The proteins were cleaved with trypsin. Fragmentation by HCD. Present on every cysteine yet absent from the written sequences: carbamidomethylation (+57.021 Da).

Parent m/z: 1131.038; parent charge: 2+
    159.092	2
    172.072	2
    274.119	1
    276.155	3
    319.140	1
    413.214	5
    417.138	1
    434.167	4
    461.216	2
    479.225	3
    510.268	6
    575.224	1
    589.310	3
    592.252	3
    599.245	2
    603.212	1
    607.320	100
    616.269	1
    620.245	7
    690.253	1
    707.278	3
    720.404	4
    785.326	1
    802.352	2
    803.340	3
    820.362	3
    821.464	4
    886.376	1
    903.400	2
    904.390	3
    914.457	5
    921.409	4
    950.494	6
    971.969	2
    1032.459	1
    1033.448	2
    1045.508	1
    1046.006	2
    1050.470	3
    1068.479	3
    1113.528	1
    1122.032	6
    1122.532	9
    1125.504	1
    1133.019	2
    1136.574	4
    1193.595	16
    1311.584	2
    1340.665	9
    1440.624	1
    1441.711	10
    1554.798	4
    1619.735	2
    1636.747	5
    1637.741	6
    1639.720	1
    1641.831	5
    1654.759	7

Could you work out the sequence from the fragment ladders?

Given a precursor m/z of 1131.038 and a charge of 2+, the neutral mass equals 2260.061 Da.

y series | from C-terminus | start H2O + H+ (19.018):
y2 276.155: +257.137 = maybe E + K, or R + T; order not shown
y3 413.214: +137.059 = H
y4 510.268: +97.054 = P
y5 607.320: +97.052 = P
y6 720.404: +113.084 = L/I
y8 950.494: +230.090 = maybe E + T, or M + V; order not shown
y9 1136.574: +186.080 = W
y10 1193.595: +57.021 = G
y11 1340.665: +147.070 = F
y12 1441.711: +101.046 = T
y13 1554.798: +113.087 = L/I
y14 1641.831: +87.033 = S
MH+ exceeds the last y ion by 619.24, corresponding to unidentified residues

b ions, from the N-terminus, starting at a proton (1.007):
b2 172.072: +171.065 = maybe G + N; order not shown
b3 319.140: +147.068 = F
b4 434.167: +115.027 = D
b5 620.245: +186.078 = W
b6 707.278: +87.033 = S
b7 820.362: +113.084 = L/I
b8 921.409: +101.047 = T
b9 1068.479: +147.070 = F
b10 1125.504: +57.025 = G
b11 1311.584: +186.080 = W
b12 1440.624: +129.040 = E
b14 1654.759: +214.135 = maybe L/I + T; order not shown

From b 1440.624, y 720.404 and the neutral mass: 101.05 = T

Reading, N- to C-terminus: (171.065 Da)FDWSLTFGWETLPPH(257.137 Da) (unresolved stretches are given as masses). I and L are not distinguished.

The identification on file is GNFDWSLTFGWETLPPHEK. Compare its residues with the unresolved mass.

- GN: calculated 171.064, observed 171.065
- EK: calculated 257.138, observed 257.137
Peptide mass: 2260.059 Da (calculated).

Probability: 99%
Ion assignments: W immonium = 159.092 | b2 = 172.072 | internal-WS = 274.119 | y2 = 276.155 | b3 = 319.140 | y3 = 413.214 | b4-NH3 = 417.138 | b4 = 434.167 | internal-PPHE = 461.216 | y4 = 510.268 | y5-H2O = 589.310 | a5 = 592.252 | y5 = 607.320 | b5 = 620.245 | b6-NH3 = 690.253 | b6 = 707.278 | y6 = 720.404 | b7-H2O = 802.352 | b7-NH3 = 803.340 | b7 = 820.362 | b8-H2O = 903.400 | b8-NH3 = 904.390 | y15 2+ = 914.457 | b8 = 921.409 | y8 = 950.494 | y16 2+ = 971.969 | y17 2+ = 1045.508 | y17 2+ isotope = 1046.006 | b9-H2O = 1050.470 | b9 = 1068.479 | p-H2O 2+ = 1122.032 | p-NH3 2+ = 1122.532 | b10 = 1125.504 | y9 = 1136.574 | y10 = 1193.595 | b11 = 1311.584 | y11 = 1340.665 | b12 = 1440.624 | y12 = 1441.711 | y13 = 1554.798 | b14-H2O = 1636.747 | b14-NH3 = 1637.741 | y14 = 1641.831 | b14 = 1654.759